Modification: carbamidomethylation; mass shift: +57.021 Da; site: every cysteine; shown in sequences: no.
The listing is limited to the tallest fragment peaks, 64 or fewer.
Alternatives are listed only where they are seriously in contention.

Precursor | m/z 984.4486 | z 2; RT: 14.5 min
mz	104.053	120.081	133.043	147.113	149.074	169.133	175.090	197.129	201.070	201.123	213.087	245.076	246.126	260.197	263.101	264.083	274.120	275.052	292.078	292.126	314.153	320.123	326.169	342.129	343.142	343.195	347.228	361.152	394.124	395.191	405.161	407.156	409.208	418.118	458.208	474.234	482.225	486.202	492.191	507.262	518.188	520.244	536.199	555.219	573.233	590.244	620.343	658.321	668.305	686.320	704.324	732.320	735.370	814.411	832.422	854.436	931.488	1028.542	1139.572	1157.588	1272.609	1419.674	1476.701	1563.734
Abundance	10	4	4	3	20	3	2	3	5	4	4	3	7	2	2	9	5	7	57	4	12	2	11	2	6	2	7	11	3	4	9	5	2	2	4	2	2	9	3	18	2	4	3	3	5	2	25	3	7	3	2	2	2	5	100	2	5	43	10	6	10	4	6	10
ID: MCISGFDEPVPDLCSLK, 0.99
Monoisotopic mass: 1966.8839 Da
Precursor error: -0.6 ppm
Bonds covered: 15 of 16
Order not fixed by the main ion series: M1-C2
Annotated peaks:
y(1)	147.113
y(2)	260.197
y(3)	347.228
y(4)	507.262
y(5)	620.343
y(6)	735.370
y(7)	832.422
y(8)	931.488
y(9)	1028.542
y(10)	1157.588
y(11)	1272.609
y(12)	1419.674
y(13)	1476.701
y(14)	1563.734
b(2)	292.078
b(3)	405.161
b(4)	492.191
y(7)-H2O	814.411
y(10)-H2O	1139.572
a(2)	264.083
internal PV-CO	169.133
internal PV	197.129
internal IS	201.123
internal PD	213.087
internal DE	245.076
internal CI-CO	246.126
internal FD	263.101
internal CI	274.120
internal SGF	292.126
internal GFD	320.123
internal EPV	326.169
internal DEP	342.129
internal CIS-H2O	343.142
internal CIS	361.152
internal SGFD	407.156
internal PVPD	409.208
internal LCSL	474.234
internal PDLC	486.202
internal PDLCS	573.233
internal PDLCSL	686.320
imm. M	104.053
imm. F	120.081
imm. C(cam)	133.043

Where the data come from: Digestion was done with trypsin. MS used: Orbitrap Fusion Lumos.